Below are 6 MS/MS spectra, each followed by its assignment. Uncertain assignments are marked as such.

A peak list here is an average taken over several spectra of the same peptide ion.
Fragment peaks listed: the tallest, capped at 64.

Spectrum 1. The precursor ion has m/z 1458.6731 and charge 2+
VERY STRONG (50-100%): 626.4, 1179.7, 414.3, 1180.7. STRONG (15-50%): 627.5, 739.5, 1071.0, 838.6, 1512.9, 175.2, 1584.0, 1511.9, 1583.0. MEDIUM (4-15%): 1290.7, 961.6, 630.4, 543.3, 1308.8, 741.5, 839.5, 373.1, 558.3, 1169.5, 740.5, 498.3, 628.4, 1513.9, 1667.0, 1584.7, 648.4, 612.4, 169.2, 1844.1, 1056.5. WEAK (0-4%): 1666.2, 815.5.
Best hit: ELM[Oxidation]GNSEPEALM[Oxidation]AGFQPEDVLPDAPAR
How sure: fairly confident
Mods: oxidation on M3 and oxidation on M12; Share of listed intensity explained: 82%; Backbone bonds with an ion: 9 of 26
Peaks accounted for: y6 = 626.4, y11 = 1179.7, y4 = 414.3, y11 13C = 1180.7, y6 13C = 627.5, y7 = 739.5, y8 = 838.6, y14 13C = 1512.9, y1 = 175.2, y15 13C = 1584.0, y14 = 1511.9, y15 = 1583.0, y12-NH3 = 1290.7, b6-H2O = 630.4, b5-H2O = 543.3, y8 13C = 839.5, b3-NH3 = 373.1, y7 13C = 740.5, b6 = 648.4, b10-H2O = 1056.5

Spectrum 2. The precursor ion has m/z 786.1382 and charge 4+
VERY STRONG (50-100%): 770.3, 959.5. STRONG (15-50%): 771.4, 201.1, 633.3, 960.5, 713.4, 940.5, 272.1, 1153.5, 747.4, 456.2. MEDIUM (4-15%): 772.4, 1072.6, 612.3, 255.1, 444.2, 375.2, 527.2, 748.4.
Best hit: DWGLIDEVIENRPASFM[Oxidation]PDGIGGGLDVPR
How sure: tentative
Competing matches: DW[Oxidation]GLIDEVIENRPASFMPDGIGGGLDVPR, doubtful
Positional isomers that this scan does not fully resolve.
Peaks accounted for under the best match: y8 = 770.3, y8 13C = 771.4, y7 = 713.4, y10 = 940.5, y2 = 272.1, b10-NH3 = 1153.5, y2-NH3 = 255.1, a4 = 444.2

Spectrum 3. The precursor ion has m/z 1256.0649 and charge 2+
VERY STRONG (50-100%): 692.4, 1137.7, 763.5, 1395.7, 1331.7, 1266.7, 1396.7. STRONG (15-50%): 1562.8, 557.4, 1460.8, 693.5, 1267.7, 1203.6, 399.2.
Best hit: ATDGIVEEATEEELM[Oxidation]NAMSLADR
How sure: fairly confident
Mods: oxidation on M15; Share of listed intensity explained: 72%; Backbone bonds with an ion: 6 of 22
Peaks accounted for: y6 = 692.4, y10 = 1137.7, y7 = 763.5, y12 = 1395.7, y11 = 1266.7, y12 13C = 1396.7, b6 = 557.4, y6 13C = 693.5, y11 13C = 1267.7

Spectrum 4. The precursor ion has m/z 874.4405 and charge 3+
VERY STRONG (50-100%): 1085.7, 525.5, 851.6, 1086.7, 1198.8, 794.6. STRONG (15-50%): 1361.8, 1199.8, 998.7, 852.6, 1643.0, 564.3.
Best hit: EMYSALNAVSGHYISFGPTAPIPAK
How sure: fairly confident
Mods: none; Share of listed intensity explained: 100%; Backbone bonds with an ion: 8 of 24
Peaks accounted for: y11 = 1085.7, y5 = 525.5, y9 = 851.6, y11 13C = 1086.7, y12 = 1198.8, y8 = 794.6, y13 = 1361.8, y12 13C = 1199.8, y10 = 998.7, y9 13C = 852.6, y16 = 1643.0, b5-H2O = 564.3

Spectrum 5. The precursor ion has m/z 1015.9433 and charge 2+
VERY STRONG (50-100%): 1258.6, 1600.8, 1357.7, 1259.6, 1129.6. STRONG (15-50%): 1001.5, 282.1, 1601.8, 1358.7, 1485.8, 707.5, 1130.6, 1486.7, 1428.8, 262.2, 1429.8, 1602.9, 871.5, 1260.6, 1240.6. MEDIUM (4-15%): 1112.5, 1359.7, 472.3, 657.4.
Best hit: DTTLN[Deamidated]GAVEQMYNEMASR
How sure: confident
Mods: deamidation on N5; Share of listed intensity explained: 84%; Backbone bonds with an ion: 9 of 17
Peaks accounted for: y10 = 1258.6, y14 = 1600.8, y11 = 1357.7, y10 13C = 1259.6, y9 = 1129.6, y8 = 1001.5, y14 13C = 1601.8, y11 13C = 1358.7, y13 = 1485.8, y6 = 707.5, y9 13C = 1130.6, y13 13C = 1486.7, y12 = 1428.8, y2 = 262.2, y12 13C = 1429.8, y10-H2O = 1240.6, y9-NH3 = 1112.5, b7-NH3 = 657.4

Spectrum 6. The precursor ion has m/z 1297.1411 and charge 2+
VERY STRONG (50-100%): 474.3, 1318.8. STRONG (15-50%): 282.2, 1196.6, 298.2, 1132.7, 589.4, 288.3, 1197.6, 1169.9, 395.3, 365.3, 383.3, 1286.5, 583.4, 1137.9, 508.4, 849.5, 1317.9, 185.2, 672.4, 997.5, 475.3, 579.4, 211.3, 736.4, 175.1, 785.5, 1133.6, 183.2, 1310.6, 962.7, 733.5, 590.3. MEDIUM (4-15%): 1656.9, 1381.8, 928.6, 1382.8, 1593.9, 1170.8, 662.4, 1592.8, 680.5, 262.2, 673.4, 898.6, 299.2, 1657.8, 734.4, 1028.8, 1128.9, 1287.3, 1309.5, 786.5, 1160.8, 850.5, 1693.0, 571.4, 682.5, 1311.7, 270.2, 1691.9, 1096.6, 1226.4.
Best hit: AALPLATAEVC[Carbamidomethyl]DANPHLIM[Oxidation]N[Deamidated]GELR
How sure: confident
Mods: carbamidomethylation on C11, oxidation on M19 and deamidation on N20; Share of listed intensity explained: 39%; Backbone bonds with an ion: 13 of 23
Peaks accounted for: y4 = 474.3, y10 = 1196.6, y5 = 589.4, y2 = 288.3, y10 13C = 1197.6, y21(2+) = 1169.9, y7 = 849.5, y4 13C = 475.3, y6 = 736.4, y1 = 175.1, y11 = 1310.6, y8 = 962.7, y5 13C = 590.3, y14 = 1656.9, y12 = 1381.8, y12 13C = 1382.8, y14 13C = 1657.8, y7 13C = 850.5, y5-H2O = 571.4, y11 13C = 1311.7, y2-H2O = 270.2, y22(2+) = 1226.4

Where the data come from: Sample origin: Zea mays. Acquired with HCD fragmentation. Expect fragment mass errors of up to 0.5 m/z.